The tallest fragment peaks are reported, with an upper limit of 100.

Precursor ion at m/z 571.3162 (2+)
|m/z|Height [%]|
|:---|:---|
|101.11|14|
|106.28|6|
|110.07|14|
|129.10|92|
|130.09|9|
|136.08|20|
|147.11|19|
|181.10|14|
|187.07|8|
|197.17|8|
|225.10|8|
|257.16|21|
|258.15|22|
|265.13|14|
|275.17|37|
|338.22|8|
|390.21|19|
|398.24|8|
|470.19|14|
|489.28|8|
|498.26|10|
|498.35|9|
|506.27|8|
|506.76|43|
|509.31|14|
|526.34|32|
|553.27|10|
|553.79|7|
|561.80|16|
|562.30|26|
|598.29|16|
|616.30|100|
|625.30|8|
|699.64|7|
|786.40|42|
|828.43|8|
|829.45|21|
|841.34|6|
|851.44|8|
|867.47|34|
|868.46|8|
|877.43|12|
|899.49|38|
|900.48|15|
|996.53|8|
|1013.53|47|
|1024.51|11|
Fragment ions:
101.11 → a1
129.10 → y1-H2O
130.09 → y1-NH3
147.11 → y1
257.16 → y2-H2O
258.15 → y2-NH3
275.17 → y2
338.22 → b3-H2O
390.21 → y3
398.24 → int(NLGL)
470.19 → int(PEDQ)
498.26 → b9(2+)
498.35 → a5
509.31 → b5-NH3
526.34 → b5
562.30 → prec-H2O(2+)
598.29 → y5-H2O
616.30 → y5
786.40 → y7
867.47 → b8
899.49 → y8
1013.53 → y9
Best hit: KNLGLPEDQK
Conf.: 99%
Close rivals: nothing close
Precursor mass error: +3.5 ppm
Explained intensity: 68%
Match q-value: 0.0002
Source protein: Transketolase (tkt, A0A4P6HQN8)

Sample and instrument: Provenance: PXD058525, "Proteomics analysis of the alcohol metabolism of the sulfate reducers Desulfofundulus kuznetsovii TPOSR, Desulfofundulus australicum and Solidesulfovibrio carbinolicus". Sample conditions: material: cells; genotype: wild type; treatment: electron donor: ethanol; dose: 20 mM; medium: sulfate basal medium with cobalt and vitamin B12; time: mid-exponential phase. The protease here was trypsin. For these measurements the instrument was Orbitrap Exploris 480 and fragmentation was done by HCD.